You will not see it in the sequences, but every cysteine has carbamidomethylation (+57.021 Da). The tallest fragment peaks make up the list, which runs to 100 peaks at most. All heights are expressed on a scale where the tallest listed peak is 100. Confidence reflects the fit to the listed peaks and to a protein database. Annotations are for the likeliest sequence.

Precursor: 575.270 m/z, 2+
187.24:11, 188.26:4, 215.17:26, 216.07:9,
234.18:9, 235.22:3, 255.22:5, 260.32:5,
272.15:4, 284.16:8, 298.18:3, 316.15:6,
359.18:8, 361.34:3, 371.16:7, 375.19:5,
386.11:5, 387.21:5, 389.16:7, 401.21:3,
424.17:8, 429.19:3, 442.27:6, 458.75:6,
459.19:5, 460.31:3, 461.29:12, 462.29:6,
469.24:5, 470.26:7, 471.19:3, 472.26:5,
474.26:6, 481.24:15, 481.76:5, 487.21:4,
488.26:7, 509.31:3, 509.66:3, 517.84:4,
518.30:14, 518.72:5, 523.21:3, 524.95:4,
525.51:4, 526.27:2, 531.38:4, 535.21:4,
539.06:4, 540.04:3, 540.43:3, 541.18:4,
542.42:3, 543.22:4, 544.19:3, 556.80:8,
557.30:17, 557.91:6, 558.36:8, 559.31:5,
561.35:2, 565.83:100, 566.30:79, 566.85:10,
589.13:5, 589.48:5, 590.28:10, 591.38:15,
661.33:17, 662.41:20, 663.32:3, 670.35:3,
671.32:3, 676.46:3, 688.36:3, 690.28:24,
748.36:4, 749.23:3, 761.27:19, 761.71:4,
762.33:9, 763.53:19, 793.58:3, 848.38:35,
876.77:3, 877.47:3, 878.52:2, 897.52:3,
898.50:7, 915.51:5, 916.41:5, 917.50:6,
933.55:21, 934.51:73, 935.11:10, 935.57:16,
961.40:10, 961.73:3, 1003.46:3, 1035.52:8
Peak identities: 272.15 y2, 359.18 y3, 474.26 y4, 589.13 y5, 690.28 y6, 761.27 y7, 848.38 y8, 961.40 y9, 481.24 y9(2+), 389.16 b4, 561.35 b6, 284.16 b3-H2O, 371.16 b4-H2O, 442.27 b5-H2O, 543.22 b6-H2O, 565.83 parent-H2O(2+)
Best hit: TSLSATDDSPR 0.99
Modifications: none
Theoretical neutral mass: 1148.5309 Da
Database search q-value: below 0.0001
From protein: Altered inheritance of mitochondria protein 24, mitochondrial (AB1Y20_014598, A0AB34IB98)
Location: 94-104
Species: Prymnesium parvum
Neutral mass: 1148.525 Da
Order taken from the database: T1-S2, P10-R11

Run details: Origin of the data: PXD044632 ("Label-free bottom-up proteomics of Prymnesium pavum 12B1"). Derived from Prymnesium parvum. Experimental condition: strain: 12B1; material: lyophilized cell pellet; extract: tryptic peptides (urea/SDS lysate). The sample was digested using trypsin. Instrument = Orbitrap Fusion; fragmentation = CID. Fragment tolerance: 0.5 m/z.